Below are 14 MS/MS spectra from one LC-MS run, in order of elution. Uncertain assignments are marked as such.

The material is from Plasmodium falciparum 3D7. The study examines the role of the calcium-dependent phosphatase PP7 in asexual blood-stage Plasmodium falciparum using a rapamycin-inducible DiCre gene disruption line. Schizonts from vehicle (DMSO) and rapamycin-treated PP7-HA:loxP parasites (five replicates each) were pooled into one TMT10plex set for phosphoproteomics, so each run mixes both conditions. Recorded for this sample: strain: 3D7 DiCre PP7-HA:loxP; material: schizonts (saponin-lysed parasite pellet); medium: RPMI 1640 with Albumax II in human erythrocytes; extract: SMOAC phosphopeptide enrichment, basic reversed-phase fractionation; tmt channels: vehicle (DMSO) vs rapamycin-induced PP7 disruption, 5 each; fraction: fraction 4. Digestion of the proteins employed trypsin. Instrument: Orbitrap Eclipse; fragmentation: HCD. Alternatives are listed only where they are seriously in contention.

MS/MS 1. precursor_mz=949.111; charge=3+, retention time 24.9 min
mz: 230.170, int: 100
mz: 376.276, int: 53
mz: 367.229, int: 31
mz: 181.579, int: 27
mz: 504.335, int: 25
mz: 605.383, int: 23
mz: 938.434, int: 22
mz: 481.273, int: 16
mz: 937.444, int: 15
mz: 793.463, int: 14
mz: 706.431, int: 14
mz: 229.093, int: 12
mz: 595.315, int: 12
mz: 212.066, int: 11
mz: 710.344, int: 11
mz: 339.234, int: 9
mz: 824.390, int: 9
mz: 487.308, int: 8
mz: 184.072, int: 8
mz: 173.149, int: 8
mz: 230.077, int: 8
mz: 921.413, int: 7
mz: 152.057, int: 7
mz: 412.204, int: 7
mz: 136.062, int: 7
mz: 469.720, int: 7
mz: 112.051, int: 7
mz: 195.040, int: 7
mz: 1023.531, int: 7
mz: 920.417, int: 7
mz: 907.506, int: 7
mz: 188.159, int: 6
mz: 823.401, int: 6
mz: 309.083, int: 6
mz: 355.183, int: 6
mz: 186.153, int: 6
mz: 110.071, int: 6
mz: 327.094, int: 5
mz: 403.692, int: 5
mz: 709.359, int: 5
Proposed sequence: [TMT6plex]-HNNNNN[Deamidated]INNNDNNSNNSTTQK[TMT6plex] selected as M+1
Conf.: 0.60
Could also be: [TMT6plex]-HNNNNNINNNDNNSN[Deamidated]NSTTQK[TMT6plex] selected as M+1 (confidence 0.05); something else (confidence 0.35)
Fragment annotation (first sequence):
ion	m/z
imm(H)	110.071
internal-NN	229.093
internal-NN[Deamidated]	230.077
whole tag	230.170
a(1)+	339.234
b(4)++	355.183
b(1)+	367.229
y(1)+	376.276
b(5)-NH3++	403.692
b(5)++	412.204
b(6)++	469.720
b(2)+	481.273
y(2)-NH3+	487.308
y(2)+	504.335
b(3)+	595.315
y(3)+	605.383
y(4)+	706.431
b(4)+	709.359
y(5)+	793.463
b(5)+	823.401
y(6)+	907.506
b(6)-H2O+	920.417
b(6)-H2O+ isotope	921.413
b(6)+	938.434

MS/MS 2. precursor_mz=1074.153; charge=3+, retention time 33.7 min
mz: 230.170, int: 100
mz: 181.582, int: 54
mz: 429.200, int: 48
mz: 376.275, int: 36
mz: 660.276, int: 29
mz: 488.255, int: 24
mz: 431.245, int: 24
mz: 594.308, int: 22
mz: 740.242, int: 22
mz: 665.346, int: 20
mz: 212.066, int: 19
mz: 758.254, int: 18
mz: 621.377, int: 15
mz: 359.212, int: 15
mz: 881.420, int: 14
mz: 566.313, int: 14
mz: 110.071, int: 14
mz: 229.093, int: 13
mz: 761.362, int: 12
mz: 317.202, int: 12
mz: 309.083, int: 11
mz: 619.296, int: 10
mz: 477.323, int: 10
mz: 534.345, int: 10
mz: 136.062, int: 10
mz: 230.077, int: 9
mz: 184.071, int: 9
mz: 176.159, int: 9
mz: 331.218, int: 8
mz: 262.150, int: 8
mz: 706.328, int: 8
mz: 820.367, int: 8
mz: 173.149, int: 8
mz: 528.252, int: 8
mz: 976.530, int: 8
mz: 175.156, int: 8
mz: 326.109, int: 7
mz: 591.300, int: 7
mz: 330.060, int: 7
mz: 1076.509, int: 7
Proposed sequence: [TMT6plex]-SNYATDNSNNN[Deamidated]NNNLNNNNNM[Oxidation]SGTK[TMT6plex] selected as M+2
Conf.: 0.10
Could also be: [TMT6plex]-SNYATDNSN[Deamidated]NNNNNLNNNNNM[Oxidation]SGTK[TMT6plex] selected as M+2 (confidence 0.10); [TMT6plex]-SNYATDNSNN[Deamidated]NNNNLNNNNNM[Oxidation]SGTK[TMT6plex] selected as M+2 (confidence 0.10); [TMT6plex]-SNYATDNSNNNN[Deamidated]NNLNNNNNM[Oxidation]SGTK[TMT6plex] selected as M+2 (confidence 0.10); something else (confidence 0.60)
Fragment annotation (first sequence):
ion	m/z
whole tag	230.170
b(1)+	317.202
y(1)+	376.275
b(2)+	431.245
y(2)+	477.323
y(3)+	534.345
a(3)+	566.313
b(3)+	594.308
y(4)+	621.377
b(4)+	665.346
b(6)+	881.420

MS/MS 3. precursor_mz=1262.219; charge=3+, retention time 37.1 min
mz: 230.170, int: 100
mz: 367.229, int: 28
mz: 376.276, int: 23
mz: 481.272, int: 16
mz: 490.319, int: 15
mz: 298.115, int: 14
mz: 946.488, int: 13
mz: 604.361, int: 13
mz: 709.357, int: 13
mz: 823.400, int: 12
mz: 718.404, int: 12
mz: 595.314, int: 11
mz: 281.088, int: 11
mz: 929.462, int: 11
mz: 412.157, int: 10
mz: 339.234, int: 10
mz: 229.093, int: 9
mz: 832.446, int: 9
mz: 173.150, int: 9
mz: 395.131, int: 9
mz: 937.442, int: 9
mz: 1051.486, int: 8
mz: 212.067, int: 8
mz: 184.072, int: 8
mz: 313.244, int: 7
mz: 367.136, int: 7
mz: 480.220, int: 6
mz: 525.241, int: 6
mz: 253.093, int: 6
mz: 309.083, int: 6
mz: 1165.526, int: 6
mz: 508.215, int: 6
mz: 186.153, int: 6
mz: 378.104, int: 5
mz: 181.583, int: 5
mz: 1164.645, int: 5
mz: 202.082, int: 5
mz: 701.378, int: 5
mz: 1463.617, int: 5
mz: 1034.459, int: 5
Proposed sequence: [TMT6plex]-HNNNNNNNSNNINS[Phospho]NNINS[Phospho]NNINNNNNK[TMT6plex] selected as M+1
Conf.: 0.60
Could also be: [TMT6plex]-HNNNNNNNS[Phospho]NNINSNNINS[Phospho]NNINNNNNK[TMT6plex] selected as M+1 (confidence 0.15); [TMT6plex]-HNNNNNNNS[Phospho]NNINS[Phospho]NNINSNNINNNNNK[TMT6plex] selected as M+1 (confidence 0.15)
Too few site-determining ions to place the modification firmly.
Fragment annotation (first sequence):
ion	m/z
internal-NS-H2O	184.072
internal-NS	202.082
internal-NN	229.093
whole tag	230.170
a(1)+	339.234
b(1)+	367.229
y(1)+	376.276
internal-INS[Phospho]	395.131
b(2)+	481.272
y(2)+	490.319
b(3)+	595.314
y(3)+	604.361
y(4)-NH3+	701.378
b(4)+	709.357
y(4)+	718.404
b(5)+	823.400
y(5)+	832.446
y(6)-NH3+	929.462
b(6)+	937.442
y(6)+	946.488
b(7)-NH3+	1034.459
b(7)+	1051.486
b(8)+	1165.526
b(11)-NH3+	1463.617

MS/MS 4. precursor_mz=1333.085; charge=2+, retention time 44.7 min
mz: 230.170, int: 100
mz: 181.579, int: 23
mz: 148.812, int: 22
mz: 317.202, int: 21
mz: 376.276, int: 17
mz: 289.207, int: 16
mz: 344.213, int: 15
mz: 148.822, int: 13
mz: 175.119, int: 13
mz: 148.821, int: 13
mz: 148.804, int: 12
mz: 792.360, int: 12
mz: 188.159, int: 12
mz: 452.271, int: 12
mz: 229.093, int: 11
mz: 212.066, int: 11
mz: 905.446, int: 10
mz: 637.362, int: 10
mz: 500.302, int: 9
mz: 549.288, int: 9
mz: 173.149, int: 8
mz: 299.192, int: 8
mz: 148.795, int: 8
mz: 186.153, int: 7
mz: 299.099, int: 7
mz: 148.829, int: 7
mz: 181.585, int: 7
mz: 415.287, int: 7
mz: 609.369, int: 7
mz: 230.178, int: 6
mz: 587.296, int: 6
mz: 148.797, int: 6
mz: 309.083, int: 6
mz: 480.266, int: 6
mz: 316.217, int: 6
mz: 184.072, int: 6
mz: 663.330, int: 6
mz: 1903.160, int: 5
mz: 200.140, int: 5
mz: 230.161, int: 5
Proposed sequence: [TMT6plex]-SYS[Phospho]NSNNNNNNNIISNNSNTR selected as M+1
Conf.: 0.80
Could also be: [TMT6plex]-SYSNS[Phospho]NNNNNNNIISNNSNTR selected as M+1 (confidence 0.10)
Too few site-determining ions to place the modification firmly.
Fragment annotation (first sequence):
ion	m/z
y(1)+	175.119
whole tag	230.170
a(1)+	289.207
b(1)+	317.202
a(2)+	452.271
b(2)+	480.266
b(3)-H3PO4+	549.288
b(4)-H3PO4+	663.330
y(7)+	792.360
y(8)+	905.446

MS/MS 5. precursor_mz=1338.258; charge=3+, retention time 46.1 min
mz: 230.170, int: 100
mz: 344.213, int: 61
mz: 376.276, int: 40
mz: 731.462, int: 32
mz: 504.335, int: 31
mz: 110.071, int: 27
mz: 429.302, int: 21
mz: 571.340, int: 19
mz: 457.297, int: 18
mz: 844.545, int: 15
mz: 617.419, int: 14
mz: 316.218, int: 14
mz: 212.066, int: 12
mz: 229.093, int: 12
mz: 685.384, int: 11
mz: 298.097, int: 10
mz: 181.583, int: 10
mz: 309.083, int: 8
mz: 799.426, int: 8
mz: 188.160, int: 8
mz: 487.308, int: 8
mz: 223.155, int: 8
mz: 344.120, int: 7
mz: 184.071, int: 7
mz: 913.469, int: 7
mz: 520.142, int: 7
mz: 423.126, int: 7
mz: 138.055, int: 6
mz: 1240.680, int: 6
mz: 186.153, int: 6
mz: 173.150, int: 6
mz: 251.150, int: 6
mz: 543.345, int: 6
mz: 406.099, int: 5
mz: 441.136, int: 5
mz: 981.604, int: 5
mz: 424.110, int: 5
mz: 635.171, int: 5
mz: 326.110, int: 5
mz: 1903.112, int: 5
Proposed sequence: [TMT6plex]-NINNNNNNDN[Deamidated]NNNNDNNNNNNDEC[Carbamidomethyl]HINIQK[TMT6plex] selected as M+1
Conf.: 0.10
Could also be: [TMT6plex]-NINNNNNNDNNNNNDN[Deamidated]NNNNNDEC[Carbamidomethyl]HINIQK[TMT6plex] selected as M+1 (confidence 0.05); [TMT6plex]-NINNNNNNDNNNNN[Deamidated]DNNNNNNDEC[Carbamidomethyl]HINIQK[TMT6plex] selected as M+1 (confidence 0.05); [TMT6plex]-NINNNNNNDNNNN[Deamidated]NDNNNNNNDEC[Carbamidomethyl]HINIQK[TMT6plex] selected as M+1 (confidence 0.05); something else (confidence 0.75)
Fragment annotation (first sequence):
ion	m/z
imm(H)	110.071
internal-HI-CO	223.155
internal-NN	229.093
whole tag	230.170
internal-HI	251.150
internal-C[Carbamidomethyl]H	298.097
a(1)+	316.218
internal-NND	344.120
b(1)+	344.213
y(1)+	376.276
a(2)+	429.302
b(2)+	457.297
y(2)-NH3+	487.308
y(2)+	504.335
a(3)+	543.345
b(3)+	571.340
y(3)+	617.419
b(4)+	685.384
y(4)+	731.462
b(5)+	799.426
y(5)+	844.545
b(6)+	913.469
y(6)+	981.604

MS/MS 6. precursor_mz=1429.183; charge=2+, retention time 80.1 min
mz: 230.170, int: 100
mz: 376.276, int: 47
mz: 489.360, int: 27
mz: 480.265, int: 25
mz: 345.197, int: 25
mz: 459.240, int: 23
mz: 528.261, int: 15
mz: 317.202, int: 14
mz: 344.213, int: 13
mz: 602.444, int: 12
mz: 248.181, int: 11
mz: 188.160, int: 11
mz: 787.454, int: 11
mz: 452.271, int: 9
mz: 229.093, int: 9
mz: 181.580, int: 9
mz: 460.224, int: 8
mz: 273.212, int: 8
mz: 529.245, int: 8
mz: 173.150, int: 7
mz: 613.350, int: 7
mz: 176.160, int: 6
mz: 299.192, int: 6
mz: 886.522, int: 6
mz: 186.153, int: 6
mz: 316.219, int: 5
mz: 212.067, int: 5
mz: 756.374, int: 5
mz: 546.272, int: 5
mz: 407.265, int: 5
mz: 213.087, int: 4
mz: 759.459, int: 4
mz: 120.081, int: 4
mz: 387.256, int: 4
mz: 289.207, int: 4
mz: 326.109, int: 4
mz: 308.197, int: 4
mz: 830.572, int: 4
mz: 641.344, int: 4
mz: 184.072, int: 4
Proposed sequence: [TMT6plex]-NDSINNNS[Phospho]SSNNNNNN[Deamidated]NIILK[TMT6plex] selected as M+1
Conf.: 0.10
Could also be: [TMT6plex]-NDSINNNS[Phospho]SSNNN[Deamidated]NNNNIILK[TMT6plex] selected as M+1 (confidence 0.10); [TMT6plex]-NDSINNNS[Phospho]SSNNNN[Deamidated]NNNIILK[TMT6plex] selected as M+1 (confidence 0.10); [TMT6plex]-NDSINNNS[Phospho]SSNNNNN[Deamidated]NNIILK[TMT6plex] selected as M+1 (confidence 0.10); something else (confidence 0.60)
Fragment annotation (first sequence):
ion	m/z
whole tag	230.170
a(1)+	316.219
b(1)+	344.213
y(1)+	376.276
b(2)+	459.240
y(2)+	489.360
b(3)-H2O+	528.261
b(3)-NH3+	529.245
b(3)+	546.272
y(3)+	602.444
b(4)-H2O+	641.344
b(5)-NH3+	756.374

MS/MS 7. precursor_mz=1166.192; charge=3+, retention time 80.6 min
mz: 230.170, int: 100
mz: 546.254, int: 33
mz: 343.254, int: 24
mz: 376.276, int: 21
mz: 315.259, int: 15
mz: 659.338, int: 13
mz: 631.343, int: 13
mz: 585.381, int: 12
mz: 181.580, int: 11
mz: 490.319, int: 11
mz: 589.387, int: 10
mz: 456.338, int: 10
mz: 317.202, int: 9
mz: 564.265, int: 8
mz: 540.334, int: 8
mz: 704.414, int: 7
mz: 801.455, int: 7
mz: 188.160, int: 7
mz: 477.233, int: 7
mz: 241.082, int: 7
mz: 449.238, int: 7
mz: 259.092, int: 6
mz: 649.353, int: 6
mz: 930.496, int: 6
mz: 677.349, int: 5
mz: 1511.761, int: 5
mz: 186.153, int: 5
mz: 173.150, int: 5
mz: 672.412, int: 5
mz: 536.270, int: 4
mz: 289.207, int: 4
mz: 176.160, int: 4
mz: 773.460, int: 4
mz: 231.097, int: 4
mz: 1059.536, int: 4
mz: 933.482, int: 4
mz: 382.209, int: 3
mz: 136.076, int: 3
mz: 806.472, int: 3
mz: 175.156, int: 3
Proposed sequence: [TMT6plex]-IIESEEETNINS[Phospho]DDEEEEEEYQRK[TMT6plex] selected as M+1
Conf.: 0.40
Could also be: [TMT6plex]-IIESEEET[Phospho]NINSDDEEEEEEYQRK[TMT6plex] selected as M+1 (confidence 0.40); [TMT6plex]-IIESEEETNINSDDEEEEEEY[Phospho]QRK[TMT6plex] selected as M+1 (confidence 0.10)
Too few site-determining ions to place the modification firmly.
Fragment annotation (first sequence):
ion	m/z
imm(Y)	136.076
whole tag	230.170
a(1)+	315.259
b(1)+	343.254
y(1)+	376.276
b(2)+	456.338
b(3)+	585.381
b(4)+	672.412
a(5)+	773.460
b(5)+	801.455
y(4)-NH3+	806.472
b(6)+	930.496
b(7)+	1059.536

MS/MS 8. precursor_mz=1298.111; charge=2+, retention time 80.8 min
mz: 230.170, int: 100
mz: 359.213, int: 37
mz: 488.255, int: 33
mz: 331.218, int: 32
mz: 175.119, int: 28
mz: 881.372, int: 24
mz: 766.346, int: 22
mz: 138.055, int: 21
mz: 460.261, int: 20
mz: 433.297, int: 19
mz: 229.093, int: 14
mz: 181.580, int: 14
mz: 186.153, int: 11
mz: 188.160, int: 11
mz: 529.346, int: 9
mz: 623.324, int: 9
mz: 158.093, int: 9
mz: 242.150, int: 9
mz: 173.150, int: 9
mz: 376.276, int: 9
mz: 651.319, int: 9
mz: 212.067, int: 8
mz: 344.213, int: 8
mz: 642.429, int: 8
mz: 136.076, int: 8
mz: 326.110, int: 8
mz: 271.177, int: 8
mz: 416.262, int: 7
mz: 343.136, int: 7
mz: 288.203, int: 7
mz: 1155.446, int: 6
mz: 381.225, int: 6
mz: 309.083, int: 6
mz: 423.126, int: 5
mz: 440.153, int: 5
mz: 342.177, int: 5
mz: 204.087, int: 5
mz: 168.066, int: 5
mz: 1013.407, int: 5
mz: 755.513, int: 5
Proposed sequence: [TMT6plex]-EEYDDC[Carbamidomethyl]NNNNNNNIIIQIR selected as M+1
Conf.: 0.98
Could also be: none
Fragment annotation:
ion	m/z
imm(Y)	136.076
y(1)-NH3+	158.093
y(1)+	175.119
internal-NN	229.093
whole tag	230.170
internal-IQ	242.150
y(2)-NH3+	271.177
y(2)+	288.203
a(1)+	331.218
internal-NNI	342.177
internal-NNN	343.136
b(1)+	359.213
y(3)+	416.262
a(2)+	460.261
b(2)+	488.255
y(4)+	529.346
a(3)+	623.324
y(5)+	642.429
b(3)+	651.319
y(6)+	755.513
b(4)+	766.346
b(5)+	881.372
b(7)+	1155.446

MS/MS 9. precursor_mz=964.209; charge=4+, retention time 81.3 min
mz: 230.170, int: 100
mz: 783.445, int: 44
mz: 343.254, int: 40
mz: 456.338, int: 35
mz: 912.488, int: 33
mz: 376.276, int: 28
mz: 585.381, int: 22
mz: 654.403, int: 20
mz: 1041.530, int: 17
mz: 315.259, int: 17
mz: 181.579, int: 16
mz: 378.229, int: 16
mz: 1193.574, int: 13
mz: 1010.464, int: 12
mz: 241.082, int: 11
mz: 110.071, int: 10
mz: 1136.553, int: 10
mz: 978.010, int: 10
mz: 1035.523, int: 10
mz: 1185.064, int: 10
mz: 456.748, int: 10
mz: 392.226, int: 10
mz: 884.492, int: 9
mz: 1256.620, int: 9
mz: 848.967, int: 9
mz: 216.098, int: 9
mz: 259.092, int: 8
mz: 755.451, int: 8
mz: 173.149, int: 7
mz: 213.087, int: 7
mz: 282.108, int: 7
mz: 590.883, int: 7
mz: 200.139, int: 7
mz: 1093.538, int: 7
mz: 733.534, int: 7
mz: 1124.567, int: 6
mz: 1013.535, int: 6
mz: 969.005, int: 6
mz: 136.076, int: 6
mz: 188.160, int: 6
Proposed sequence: [TMT6plex]-IIES[Phospho]EEETNINSDDEEEEEEYQRK[TMT6plex]K[TMT6plex] selected as M+1
Conf.: 0.98
Could also be: none
Fragment annotation:
ion	m/z
imm(Y)	136.076
internal-TN	216.098
whole tag	230.170
internal-EE-H2O	241.082
internal-EE	259.092
a(1)+	315.259
b(1)+	343.254
y(1)+	376.276
b(2)+	456.338
b(3)+	585.381
y(5)++	590.883
b(4)-H3PO4+	654.403
y(2)+	733.534
b(5)-H3PO4+	783.445
y(9)++	848.967
b(6)-H3PO4+	912.488
y(11)-H2O++	969.005
y(11)++	978.010
b(6)+	1010.464
y(12)++	1035.523
b(7)-H3PO4+	1041.530
y(14)++	1136.553
y(15)-NH3++	1185.064
y(15)++	1193.574
b(9)-H3PO4+	1256.620

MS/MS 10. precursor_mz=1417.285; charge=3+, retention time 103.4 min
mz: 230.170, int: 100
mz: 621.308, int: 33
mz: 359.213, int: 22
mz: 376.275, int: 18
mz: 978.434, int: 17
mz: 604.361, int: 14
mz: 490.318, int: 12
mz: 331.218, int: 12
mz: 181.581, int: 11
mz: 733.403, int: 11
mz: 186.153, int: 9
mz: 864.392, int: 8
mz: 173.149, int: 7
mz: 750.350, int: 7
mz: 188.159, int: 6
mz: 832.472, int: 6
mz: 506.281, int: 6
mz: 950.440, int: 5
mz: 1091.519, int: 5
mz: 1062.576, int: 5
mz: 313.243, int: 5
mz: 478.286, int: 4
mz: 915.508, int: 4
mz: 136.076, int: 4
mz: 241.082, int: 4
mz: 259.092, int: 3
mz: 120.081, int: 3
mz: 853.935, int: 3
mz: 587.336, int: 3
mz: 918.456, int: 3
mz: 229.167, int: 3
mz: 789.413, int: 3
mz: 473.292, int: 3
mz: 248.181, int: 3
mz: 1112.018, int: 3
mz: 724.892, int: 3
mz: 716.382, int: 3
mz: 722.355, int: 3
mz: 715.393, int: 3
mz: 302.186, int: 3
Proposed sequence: [TMT6plex]-EFDENNIK[TMT6plex]EEEEEEEYDNDDDFT[Phospho]VENNK[TMT6plex] selected as M+1
Conf.: 0.98
Could also be: none
Fragment annotation:
ion	m/z
imm(F)	120.081
imm(Y)	136.076
whole tag	230.170
internal-EE-H2O	241.082
internal-EE	259.092
a(1)+	331.218
b(1)+	359.213
y(1)+	376.275
y(2)-NH3+	473.292
a(2)+	478.286
y(2)+	490.318
b(2)+	506.281
y(3)-NH3+	587.336
y(3)+	604.361
b(3)+	621.308
y(4)-H2O+	715.393
y(4)-NH3+	716.382
a(4)+	722.355
b(8)++	724.892
y(4)+	733.403
b(4)+	750.350
b(9)++	789.413
y(5)+	832.472
b(10)++	853.935
b(5)+	864.392
y(6)-H3PO4+	915.508
b(11)++	918.456
a(6)+	950.440
b(6)+	978.434
y(7)-H3PO4+	1062.576
b(7)+	1091.519
b(14)++	1112.018

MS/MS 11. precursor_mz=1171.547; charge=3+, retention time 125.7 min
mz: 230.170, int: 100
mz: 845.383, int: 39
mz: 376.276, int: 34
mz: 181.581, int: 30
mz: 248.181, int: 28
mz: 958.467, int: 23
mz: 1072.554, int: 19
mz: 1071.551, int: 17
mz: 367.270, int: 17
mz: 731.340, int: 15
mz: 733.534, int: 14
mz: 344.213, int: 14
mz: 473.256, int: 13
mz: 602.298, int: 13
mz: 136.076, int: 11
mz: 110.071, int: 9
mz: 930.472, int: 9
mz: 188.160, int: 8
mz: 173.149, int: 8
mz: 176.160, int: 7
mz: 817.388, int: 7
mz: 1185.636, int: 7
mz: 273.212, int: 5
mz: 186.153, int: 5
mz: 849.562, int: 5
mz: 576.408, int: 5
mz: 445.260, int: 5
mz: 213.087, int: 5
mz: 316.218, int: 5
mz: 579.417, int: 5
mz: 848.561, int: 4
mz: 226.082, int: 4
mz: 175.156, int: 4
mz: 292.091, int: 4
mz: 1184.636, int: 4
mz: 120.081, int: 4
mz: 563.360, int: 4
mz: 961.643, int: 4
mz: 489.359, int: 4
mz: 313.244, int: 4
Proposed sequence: [TMT6plex]-NEEENILLQNNS[Phospho]M[Oxidation]S[Phospho]SS[Phospho]IYIDK[TMT6plex]K[TMT6plex]
Conf.: 0.15
Could also be: [TMT6plex]-NEEENILLQNNS[Phospho]M[Oxidation]SS[Phospho]S[Phospho]IYIDK[TMT6plex]K[TMT6plex] (confidence 0.15); [TMT6plex]-NEEENILLQNNSM[Oxidation]S[Phospho]S[Phospho]S[Phospho]IYIDK[TMT6plex]K[TMT6plex] (confidence 0.15); [TMT6plex]-NEEENILLQNNS[Phospho]M[Oxidation]S[Phospho]S[Phospho]SIYIDK[TMT6plex]K[TMT6plex] (confidence 0.10); something else (confidence 0.45)
Too few site-determining ions to place the modification firmly.
Fragment annotation (first sequence):
ion	m/z
imm(Y)	136.076
whole tag	230.170
a(1)+	316.218
b(1)+	344.213
y(2)++	367.270
y(1)+	376.276
a(2)+	445.260
b(2)+	473.256
b(3)+	602.298
b(4)+	731.340
y(2)+	733.534
a(5)+	817.388
b(5)+	845.383
y(3)+	848.561
a(6)+	930.472
b(6)+	958.467
y(4)+	961.643
b(7)+	1071.551
b(7)+ isotope	1072.554
b(8)+	1184.636

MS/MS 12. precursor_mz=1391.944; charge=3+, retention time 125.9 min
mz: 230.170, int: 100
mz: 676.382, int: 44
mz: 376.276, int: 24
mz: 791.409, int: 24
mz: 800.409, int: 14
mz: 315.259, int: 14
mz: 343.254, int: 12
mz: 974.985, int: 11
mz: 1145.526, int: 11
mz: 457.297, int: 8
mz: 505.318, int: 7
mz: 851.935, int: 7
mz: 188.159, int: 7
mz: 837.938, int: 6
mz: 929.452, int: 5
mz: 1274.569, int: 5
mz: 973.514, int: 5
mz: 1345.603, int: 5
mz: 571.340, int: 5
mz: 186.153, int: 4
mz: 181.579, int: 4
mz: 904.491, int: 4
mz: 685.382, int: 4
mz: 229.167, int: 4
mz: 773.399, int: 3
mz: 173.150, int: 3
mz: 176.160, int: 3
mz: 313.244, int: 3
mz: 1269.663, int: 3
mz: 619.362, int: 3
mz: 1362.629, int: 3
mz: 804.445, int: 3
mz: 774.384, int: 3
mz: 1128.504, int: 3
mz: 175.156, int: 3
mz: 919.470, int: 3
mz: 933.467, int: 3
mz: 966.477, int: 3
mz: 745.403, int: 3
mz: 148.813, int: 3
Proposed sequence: [TMT6plex]-INNNDETDEAK[TMT6plex]YT[Phospho]PQGS[Phospho]TIS[Phospho]NIS[Phospho]INGNEK[TMT6plex]
Conf.: 0.35
Could also be: [TMT6plex]-INNNDETDEAK[TMT6plex]YT[Phospho]PQGST[Phospho]IS[Phospho]NIS[Phospho]INGNEK[TMT6plex] (confidence 0.25); [TMT6plex]-INNNDETDEAK[TMT6plex]YT[Phospho]PQGS[Phospho]T[Phospho]ISNIS[Phospho]INGNEK[TMT6plex] (confidence 0.20); [TMT6plex]-INNNDETDEAK[TMT6plex]YT[Phospho]PQGS[Phospho]T[Phospho]IS[Phospho]NISINGNEK[TMT6plex] (confidence 0.15)
Too few site-determining ions to place the modification firmly.
Fragment annotation (first sequence):
ion	m/z
whole tag	230.170
a(1)+	315.259
b(1)+	343.254
y(1)+	376.276
b(2)+	457.297
y(2)+	505.318
b(3)+	571.340
y(3)+	619.362
y(4)+	676.382
b(4)+	685.382
y(5)-NH3+	773.399
b(5)+	800.409
b(11)++	851.935
b(6)+	929.452
b(12)++	933.467
b(13)-H3PO4++	974.985
b(8)-NH3+	1128.504
b(8)+	1145.526
b(9)+	1274.569
b(10)+	1345.603

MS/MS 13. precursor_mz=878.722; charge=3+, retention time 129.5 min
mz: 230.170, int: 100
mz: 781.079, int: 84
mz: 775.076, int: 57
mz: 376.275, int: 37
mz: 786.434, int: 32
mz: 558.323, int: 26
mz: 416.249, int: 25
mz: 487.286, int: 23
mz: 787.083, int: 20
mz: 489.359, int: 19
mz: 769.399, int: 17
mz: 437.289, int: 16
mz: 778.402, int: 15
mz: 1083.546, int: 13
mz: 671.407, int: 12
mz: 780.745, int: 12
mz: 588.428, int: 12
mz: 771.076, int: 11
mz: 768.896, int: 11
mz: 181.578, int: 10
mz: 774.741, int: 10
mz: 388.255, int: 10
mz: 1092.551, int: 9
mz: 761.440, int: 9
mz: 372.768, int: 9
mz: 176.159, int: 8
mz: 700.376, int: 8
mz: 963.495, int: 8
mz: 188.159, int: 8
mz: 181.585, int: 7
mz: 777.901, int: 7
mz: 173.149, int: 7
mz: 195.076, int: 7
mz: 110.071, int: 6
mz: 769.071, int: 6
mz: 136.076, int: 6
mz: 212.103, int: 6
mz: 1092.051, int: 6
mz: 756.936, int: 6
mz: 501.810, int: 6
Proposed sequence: [TMT6plex]-WAAIDS[Phospho]S[Phospho]SS[Phospho]EEEERVIK[TMT6plex]
Conf.: 0.25
Could also be: [TMT6plex]-WAAIDS[Phospho]S[Phospho]S[Phospho]SEEEERVIK[TMT6plex] (confidence 0.25); [TMT6plex]-WAAIDS[Phospho]SS[Phospho]S[Phospho]EEEERVIK[TMT6plex] (confidence 0.25); [TMT6plex]-WAAIDSS[Phospho]S[Phospho]S[Phospho]EEEERVIK[TMT6plex] (confidence 0.20)
Too few site-determining ions to place the modification firmly.
Fragment annotation (first sequence):
ion	m/z
whole tag	230.170
y(4)++	372.768
y(1)+	376.275
a(1)+	388.255
b(1)+	416.249
y(5)++	437.289
b(2)+	487.286
y(2)+	489.359
y(6)++	501.810
b(3)+	558.323
y(3)+	588.428
b(4)+	671.407
b(5)+	786.434

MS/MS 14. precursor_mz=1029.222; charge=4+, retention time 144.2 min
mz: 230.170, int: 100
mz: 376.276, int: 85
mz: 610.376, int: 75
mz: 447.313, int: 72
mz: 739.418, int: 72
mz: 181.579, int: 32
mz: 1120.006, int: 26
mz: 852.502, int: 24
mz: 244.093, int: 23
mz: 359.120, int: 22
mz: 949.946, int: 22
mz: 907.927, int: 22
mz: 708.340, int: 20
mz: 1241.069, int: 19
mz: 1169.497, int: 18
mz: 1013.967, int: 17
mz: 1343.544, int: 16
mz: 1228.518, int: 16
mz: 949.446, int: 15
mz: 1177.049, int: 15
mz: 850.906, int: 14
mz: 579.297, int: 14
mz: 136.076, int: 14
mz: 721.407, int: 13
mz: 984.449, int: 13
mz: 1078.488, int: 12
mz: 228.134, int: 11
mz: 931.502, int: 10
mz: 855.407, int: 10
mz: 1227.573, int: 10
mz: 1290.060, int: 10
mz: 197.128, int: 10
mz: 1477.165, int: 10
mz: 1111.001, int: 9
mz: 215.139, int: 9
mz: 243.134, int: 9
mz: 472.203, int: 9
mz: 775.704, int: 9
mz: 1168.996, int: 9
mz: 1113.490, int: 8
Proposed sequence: [TMT6plex]-GYEEFEEDDK[TMT6plex]NT[Phospho]EET[Phospho]LEINEDLIEYAK[TMT6plex] selected as M+1
Conf.: 0.95
Could also be: none
Fragment annotation:
ion	m/z
imm(Y)	136.076
internal-LE-CO	215.139
internal-IN	228.134
whole tag	230.170
internal-LE	243.134
internal-NE	244.093
internal-NED	359.120
y(1)+	376.276
y(2)+	447.313
internal-INED	472.203
b(3)+	579.297
y(3)+	610.376
b(4)+	708.340
y(4)-H2O+	721.407
y(4)+	739.418
b(10)++	850.906
y(5)+	852.502
b(5)+	855.407
b(11)++	907.927
b(12)-H3PO4++	949.446
b(12)-H3PO4++ isotope	949.946
b(6)+	984.449
b(13)-H3PO4++	1013.967
b(14)-H3PO4++	1078.488
b(7)+	1113.490
b(15)-H3PO4++	1168.996
b(15)-H3PO4++ isotope	1169.497
b(8)+	1228.518
b(17)-H3PO4++	1290.060
b(9)+	1343.544